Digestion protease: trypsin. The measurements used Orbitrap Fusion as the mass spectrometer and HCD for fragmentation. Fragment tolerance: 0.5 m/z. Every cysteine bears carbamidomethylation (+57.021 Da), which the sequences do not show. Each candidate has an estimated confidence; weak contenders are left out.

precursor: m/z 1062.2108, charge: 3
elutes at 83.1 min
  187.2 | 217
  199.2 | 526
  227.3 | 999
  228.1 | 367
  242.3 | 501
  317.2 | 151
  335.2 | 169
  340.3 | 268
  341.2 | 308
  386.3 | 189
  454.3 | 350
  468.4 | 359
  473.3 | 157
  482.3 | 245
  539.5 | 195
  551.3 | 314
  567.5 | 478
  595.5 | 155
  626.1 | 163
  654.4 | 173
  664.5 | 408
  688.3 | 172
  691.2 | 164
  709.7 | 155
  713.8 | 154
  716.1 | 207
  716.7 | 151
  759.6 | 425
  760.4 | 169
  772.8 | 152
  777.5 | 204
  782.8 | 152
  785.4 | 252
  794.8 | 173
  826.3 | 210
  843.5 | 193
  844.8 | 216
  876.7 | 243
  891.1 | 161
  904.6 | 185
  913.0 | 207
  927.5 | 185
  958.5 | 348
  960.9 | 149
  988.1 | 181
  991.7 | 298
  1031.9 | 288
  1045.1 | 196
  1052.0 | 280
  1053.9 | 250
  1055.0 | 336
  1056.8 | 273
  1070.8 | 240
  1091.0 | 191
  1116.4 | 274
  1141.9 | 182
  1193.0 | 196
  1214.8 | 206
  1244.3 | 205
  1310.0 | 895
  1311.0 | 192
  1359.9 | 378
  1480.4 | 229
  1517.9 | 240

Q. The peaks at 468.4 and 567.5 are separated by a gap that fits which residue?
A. Gap: 99.1 | Match: valine (V) | Residue mass: 99.1

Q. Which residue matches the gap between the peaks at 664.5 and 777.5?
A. The gap is 113.0, which matches leucine or isoleucine (L/I), residue mass 113.1.

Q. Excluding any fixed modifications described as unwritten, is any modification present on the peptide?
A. Negative.

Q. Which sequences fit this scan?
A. LLIQVNTGDETQKAGVSPDQVDVLLSECR
Chance of being right: 99%
Other candidates: none found

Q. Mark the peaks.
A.
- 199.2: a2
- 227.3: b2
- 317.2: y2-H2O
- 335.2: y2
- 340.3: b3
- 468.4: b4
- 539.5: a5
- 551.3: y4
- 567.5: b5
- 664.5: y5
- 716.1: y12 2+
- 759.6: y13 2+
- 777.5: y6
- 991.7: y8
- 1052.0: y19 2+
- 1116.4: y20 2+
- 1310.0: y24 2+
- 1517.9: y13

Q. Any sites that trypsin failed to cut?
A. It contains 1, located after K13.

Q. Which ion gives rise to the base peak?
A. m/z 227.3 is due to b2, that is, the first 2 residues (LL), charge 1+.

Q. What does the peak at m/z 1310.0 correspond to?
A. The identity of the m/z 1310.0 peak is y24 2+: the last 24 residues (NTGDETQKAGVSPDQVDVLLSECR), charge 2+.

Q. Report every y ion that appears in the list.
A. y2, y4, y5, y6, y8, y12, y13, y19, y20 and y24.